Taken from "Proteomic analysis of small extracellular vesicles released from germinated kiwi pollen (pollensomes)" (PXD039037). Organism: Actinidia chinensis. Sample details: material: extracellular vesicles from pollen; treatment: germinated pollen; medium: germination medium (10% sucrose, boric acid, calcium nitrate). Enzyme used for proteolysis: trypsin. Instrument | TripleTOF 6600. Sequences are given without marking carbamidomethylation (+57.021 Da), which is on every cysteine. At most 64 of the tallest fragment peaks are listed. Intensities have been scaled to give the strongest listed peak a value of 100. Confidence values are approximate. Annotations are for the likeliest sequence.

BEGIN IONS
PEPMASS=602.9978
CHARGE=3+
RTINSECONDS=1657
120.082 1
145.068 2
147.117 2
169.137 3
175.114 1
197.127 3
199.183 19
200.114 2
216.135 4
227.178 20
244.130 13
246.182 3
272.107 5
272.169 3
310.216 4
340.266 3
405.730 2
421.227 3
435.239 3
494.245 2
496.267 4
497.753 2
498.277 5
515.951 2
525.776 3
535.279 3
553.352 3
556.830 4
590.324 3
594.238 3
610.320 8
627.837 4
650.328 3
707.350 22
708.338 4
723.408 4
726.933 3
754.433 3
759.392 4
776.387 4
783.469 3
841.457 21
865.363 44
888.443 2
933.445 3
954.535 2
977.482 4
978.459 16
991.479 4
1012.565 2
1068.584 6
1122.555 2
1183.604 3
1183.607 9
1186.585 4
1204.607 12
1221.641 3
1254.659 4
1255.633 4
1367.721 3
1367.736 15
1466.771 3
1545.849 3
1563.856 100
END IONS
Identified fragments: 246.182 = y2 +VK; 553.352 = y5 +GHI; 754.433 = y7 +NS; 841.457 = y8 +S; 421.227 = y8^2+; 954.535 = y9 +I; 1068.584 = y11 +GG; 1183.607 = y12 +D; 1254.659 = y13 +A; 627.837 = y13^2+; 1367.721 = y14 +I; 1466.771 = y15 +V; 1563.856 = y16 +P; 244.130 = b3 +SGV; 1545.849 = y16-H2O; 216.135 = a3; 310.216 = PVI internal
Peptide: SGVPVIADGGISNSGHIVK [firm, 99%]
Modified residues: none
Formula: C78H131N23O26
Calculated monoisotopic mass: 1805.9636 Da
Precursor mass error: +4.4 ppm
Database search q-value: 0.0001
Residues the ladder does not order: S1-V3, N13-S14, G15-I17, V18-K19